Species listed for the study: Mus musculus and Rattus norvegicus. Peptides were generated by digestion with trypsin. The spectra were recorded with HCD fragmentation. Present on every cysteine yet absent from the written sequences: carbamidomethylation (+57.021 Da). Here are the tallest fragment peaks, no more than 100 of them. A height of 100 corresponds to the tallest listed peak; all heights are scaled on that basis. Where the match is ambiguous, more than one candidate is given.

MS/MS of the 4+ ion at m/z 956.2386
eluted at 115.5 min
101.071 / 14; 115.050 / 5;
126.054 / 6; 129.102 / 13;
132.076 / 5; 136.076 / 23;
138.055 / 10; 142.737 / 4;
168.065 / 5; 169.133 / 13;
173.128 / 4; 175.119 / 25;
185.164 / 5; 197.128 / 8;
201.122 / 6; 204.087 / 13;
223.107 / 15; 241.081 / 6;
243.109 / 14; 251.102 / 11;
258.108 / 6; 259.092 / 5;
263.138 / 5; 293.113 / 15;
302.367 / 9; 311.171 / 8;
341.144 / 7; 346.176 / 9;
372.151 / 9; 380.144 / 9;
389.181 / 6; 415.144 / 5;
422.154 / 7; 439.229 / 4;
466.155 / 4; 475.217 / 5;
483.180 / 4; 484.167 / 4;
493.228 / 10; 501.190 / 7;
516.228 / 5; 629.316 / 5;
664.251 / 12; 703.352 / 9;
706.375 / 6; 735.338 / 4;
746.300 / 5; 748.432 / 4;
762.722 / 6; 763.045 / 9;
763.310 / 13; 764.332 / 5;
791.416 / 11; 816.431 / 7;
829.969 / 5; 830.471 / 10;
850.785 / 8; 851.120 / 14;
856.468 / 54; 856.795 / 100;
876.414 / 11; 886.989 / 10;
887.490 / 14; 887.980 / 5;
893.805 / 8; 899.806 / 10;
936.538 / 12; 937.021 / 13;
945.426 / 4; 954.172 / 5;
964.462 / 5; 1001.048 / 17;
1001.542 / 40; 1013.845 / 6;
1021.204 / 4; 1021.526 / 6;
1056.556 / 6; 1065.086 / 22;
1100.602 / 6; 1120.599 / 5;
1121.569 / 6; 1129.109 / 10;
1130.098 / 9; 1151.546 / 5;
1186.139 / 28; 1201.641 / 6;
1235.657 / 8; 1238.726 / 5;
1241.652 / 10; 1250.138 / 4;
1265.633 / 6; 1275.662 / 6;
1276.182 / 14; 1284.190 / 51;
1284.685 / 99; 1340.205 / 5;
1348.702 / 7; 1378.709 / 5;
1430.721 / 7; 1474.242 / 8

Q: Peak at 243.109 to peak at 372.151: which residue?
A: The observed gap, 129.042, agrees with the residue mass of glutamate (E), 129.043.

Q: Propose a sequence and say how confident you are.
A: GGQEEYVLSYEPVNQQEVNYTRPVIILGPMKDR
Confidence: very strong, 99%

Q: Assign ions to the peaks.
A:
175.12: y1
703.35: y6
816.43: y7
1238.73: y11
748.43: y13(2+)
829.97: y14(2+)
886.99: y15(2+)
936.54: y16(2+)
1001.05: y17(2+)
1065.09: y18(2+)
1129.11: y19(2+)
1186.14: y20(2+)
1235.66: y21(2+)
1284.19: y22(2+)
856.47: y22(3+)
1348.70: y23(2+)
115.05: b2
243.11: b3
372.15: b4
501.19: b5
664.25: b6
763.31: b7
876.41: b8
629.32: y5-NH3
1056.56: y18-NH3(2+)
1120.60: y19-NH3(2+)
1275.66: y22-NH3(2+)
1340.21: y23-NH3(2+)
483.18: b5-H2O
484.17: b5-NH3
746.30: b7-NH3
945.43: b9-H2O
735.34: a7
311.17: int(PVN)
380.14: int(SYE)
422.15: int(EEY)
439.23: int(PVNQ)
493.23: int(LSYE)
101.07: immonium Q
136.08: immonium Y
830.47: y14(2+) iso1
856.80: y22(3+) iso1
887.49: y15(2+) iso1
887.98: y15(2+) iso2
1276.18: y22-NH3(2+) iso1
1284.69: y22(2+) iso1

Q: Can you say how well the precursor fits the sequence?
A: The error is +4.1 ppm relative to the theoretical m/z of 956.2346.